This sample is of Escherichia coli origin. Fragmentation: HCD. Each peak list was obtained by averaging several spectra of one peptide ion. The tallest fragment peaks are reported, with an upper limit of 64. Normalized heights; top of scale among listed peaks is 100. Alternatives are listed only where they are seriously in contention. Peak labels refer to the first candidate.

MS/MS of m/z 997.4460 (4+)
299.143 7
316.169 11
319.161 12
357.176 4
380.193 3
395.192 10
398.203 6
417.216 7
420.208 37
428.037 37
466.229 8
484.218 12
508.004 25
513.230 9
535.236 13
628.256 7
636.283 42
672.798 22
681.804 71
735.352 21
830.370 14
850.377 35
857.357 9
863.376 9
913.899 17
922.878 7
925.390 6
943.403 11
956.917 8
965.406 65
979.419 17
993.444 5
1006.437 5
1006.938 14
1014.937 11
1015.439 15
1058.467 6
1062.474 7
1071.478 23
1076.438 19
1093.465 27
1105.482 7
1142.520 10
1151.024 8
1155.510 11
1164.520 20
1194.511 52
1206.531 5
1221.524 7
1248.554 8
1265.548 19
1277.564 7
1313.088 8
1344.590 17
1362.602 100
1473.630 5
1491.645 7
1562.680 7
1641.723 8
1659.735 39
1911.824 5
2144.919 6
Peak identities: 319.161 (y3), 420.208 (y4), 535.236 (y5), 636.283 (y6), 735.352 (y7), 850.377 (y8), 965.406 (y9), 1093.465 (y10), 1194.511 (y11), 1265.548 (y12), 1362.602 (y13), 681.804 (y13^2+), 1491.645 (y14), 1562.680 (y15), 1659.735 (y16), 830.370 (y16^2+), 316.169 (b3), 417.216 (b4), 1014.937 (b19^2+), 1071.478 (b20^2+), 1164.520 (b21^2+), 1248.554 (b23^2+), 1313.088 (b24^2+), 1076.438 (y10-NH3), 1344.590 (y13-H2O), 672.798 (y13-H2O^2+), 1473.630 (y14-H2O), 1641.723 (y16-H2O), 1062.474 (b20-H2O^2+), 1155.510 (b21-H2O^2+), 1911.824 (b36-H2O^2+), 357.176 (internal NEL), 395.192 (internal PAEP), 398.203 (internal PATQ), 466.229 (internal PAEPA), 484.218 (internal WPAE), 513.230 (internal PATQD), 628.256 (internal PATQDD), 1015.439 (b19^2+ M+1)
ID: ALMTGDSDFLATSHNSHNELWPAEPATQDDVTDTGDK
Confidence: near certain
Modifications: none | Molecular formula: C168H252N46O65S | Calculated mass: 3985.7548 Da | Intensity explained: 78% | Bond coverage: 18 of 36 | Order not shown by the fragments: A1-M3, G5-E19, G35-K37